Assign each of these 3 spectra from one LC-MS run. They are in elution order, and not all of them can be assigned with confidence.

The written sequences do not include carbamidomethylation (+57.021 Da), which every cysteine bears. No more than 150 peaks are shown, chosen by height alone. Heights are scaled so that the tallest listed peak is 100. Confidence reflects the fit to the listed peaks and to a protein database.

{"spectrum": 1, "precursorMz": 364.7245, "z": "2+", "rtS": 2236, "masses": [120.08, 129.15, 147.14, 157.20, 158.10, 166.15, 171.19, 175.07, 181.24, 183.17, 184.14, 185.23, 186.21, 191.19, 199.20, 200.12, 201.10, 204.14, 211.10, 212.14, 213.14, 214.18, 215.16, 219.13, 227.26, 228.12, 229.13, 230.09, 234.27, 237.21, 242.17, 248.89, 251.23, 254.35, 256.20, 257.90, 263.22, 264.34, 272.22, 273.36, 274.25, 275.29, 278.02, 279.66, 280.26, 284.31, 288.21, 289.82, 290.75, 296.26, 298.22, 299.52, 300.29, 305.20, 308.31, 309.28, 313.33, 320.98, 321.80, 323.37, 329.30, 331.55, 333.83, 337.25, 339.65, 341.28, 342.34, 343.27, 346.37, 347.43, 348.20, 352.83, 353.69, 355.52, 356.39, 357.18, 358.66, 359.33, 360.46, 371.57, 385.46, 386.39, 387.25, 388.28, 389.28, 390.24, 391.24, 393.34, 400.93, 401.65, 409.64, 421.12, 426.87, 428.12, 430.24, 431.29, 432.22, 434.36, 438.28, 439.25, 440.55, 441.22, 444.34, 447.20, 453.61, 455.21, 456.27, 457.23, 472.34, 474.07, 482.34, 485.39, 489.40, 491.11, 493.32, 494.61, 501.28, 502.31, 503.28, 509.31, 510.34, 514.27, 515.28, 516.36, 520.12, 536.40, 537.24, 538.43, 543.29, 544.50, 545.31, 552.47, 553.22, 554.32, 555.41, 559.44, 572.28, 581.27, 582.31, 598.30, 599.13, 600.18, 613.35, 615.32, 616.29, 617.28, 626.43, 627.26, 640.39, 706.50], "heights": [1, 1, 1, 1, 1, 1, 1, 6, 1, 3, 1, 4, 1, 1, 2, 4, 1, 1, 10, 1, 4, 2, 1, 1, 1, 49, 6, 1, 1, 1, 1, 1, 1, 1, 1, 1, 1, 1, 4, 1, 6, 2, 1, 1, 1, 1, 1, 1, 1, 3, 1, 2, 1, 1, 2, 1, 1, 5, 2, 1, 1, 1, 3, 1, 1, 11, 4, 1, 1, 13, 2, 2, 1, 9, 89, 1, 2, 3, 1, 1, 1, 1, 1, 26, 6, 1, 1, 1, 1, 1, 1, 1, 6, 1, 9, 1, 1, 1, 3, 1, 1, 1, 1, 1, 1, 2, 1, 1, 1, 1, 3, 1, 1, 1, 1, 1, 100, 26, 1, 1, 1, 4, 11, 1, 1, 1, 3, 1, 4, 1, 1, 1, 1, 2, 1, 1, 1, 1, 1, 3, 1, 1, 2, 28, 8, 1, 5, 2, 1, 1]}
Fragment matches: no assignments
Matches: no peptide assigned

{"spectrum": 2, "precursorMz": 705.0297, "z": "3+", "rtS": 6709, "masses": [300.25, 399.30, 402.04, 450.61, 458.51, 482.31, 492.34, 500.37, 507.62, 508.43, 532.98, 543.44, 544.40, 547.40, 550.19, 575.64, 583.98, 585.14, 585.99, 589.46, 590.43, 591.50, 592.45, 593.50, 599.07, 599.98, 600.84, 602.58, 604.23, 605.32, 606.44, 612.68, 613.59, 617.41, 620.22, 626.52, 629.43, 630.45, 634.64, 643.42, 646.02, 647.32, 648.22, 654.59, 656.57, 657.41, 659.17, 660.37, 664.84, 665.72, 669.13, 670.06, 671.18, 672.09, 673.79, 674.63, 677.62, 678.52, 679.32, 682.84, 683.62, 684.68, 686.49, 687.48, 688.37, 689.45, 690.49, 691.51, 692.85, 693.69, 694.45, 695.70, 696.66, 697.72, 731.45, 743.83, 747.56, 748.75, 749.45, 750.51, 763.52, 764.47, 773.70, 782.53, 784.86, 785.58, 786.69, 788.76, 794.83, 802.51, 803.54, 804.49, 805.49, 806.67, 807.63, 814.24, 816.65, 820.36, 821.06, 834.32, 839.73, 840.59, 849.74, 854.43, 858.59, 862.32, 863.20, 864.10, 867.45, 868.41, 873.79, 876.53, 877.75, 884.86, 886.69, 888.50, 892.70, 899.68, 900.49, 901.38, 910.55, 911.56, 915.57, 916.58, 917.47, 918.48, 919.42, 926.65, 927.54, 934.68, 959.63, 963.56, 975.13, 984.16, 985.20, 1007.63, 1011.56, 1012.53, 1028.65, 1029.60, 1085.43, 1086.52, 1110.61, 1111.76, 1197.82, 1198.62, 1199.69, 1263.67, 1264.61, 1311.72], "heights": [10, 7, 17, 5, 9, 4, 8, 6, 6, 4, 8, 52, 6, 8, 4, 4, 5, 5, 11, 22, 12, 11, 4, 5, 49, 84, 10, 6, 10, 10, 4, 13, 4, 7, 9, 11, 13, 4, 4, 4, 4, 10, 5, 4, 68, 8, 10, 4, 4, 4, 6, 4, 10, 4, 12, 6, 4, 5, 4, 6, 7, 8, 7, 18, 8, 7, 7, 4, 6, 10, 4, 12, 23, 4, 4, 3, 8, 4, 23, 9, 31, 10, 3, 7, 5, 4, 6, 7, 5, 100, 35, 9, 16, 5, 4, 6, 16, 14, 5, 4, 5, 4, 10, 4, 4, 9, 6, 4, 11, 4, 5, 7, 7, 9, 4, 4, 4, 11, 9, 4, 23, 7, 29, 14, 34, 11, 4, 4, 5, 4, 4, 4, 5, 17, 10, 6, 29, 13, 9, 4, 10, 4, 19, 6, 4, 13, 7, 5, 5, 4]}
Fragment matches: no assignments
Matches: unidentified

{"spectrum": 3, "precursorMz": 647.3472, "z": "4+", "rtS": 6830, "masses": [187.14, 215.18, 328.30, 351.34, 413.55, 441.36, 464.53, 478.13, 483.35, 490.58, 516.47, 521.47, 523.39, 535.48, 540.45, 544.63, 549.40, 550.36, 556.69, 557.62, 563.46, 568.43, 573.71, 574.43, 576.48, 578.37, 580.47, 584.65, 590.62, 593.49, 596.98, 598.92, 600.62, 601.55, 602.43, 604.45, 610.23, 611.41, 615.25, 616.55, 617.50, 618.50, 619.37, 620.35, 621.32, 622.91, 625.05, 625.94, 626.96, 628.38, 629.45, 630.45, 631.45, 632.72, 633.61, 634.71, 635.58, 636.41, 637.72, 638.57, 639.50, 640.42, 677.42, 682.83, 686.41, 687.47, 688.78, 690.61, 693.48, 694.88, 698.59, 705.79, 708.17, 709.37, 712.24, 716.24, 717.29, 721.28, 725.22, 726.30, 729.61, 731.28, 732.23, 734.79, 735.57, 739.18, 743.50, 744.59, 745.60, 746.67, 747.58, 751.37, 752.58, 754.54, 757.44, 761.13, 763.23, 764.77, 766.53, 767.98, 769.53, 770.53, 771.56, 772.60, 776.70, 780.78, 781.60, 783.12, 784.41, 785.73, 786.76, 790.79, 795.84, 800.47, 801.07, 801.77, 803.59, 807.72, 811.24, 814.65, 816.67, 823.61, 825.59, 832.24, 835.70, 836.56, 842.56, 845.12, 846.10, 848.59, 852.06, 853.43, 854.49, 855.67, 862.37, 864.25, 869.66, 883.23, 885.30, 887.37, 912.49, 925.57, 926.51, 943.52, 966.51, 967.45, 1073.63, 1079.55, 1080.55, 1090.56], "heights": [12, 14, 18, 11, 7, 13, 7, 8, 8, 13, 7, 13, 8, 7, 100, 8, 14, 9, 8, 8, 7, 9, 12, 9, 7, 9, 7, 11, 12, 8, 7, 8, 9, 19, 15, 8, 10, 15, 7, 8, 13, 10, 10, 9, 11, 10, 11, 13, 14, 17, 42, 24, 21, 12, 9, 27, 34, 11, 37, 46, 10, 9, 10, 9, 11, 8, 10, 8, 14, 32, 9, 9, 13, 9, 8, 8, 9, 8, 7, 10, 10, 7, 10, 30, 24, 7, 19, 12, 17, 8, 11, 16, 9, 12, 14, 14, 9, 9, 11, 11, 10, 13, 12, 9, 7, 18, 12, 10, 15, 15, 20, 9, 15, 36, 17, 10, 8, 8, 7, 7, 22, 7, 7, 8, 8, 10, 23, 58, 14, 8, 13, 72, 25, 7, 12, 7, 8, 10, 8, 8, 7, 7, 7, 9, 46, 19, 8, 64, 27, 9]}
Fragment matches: no assignments
Matches: no peptide assigned

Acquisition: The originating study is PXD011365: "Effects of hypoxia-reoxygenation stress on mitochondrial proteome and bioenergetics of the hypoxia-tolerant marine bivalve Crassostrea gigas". Species sampled: Magallana gigas. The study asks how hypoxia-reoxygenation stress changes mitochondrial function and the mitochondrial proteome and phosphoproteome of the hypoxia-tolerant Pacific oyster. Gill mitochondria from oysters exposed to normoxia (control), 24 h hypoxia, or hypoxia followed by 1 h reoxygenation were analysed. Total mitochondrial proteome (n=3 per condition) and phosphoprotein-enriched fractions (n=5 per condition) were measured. Sample conditions: material: gill mitochondria; extract: phosphoprotein-enriched mitochondrial proteins. Proteins were digested with trypsin. Peptides were fragmented with CID. The fragment scans are low resolution (about ±0.5 m/z).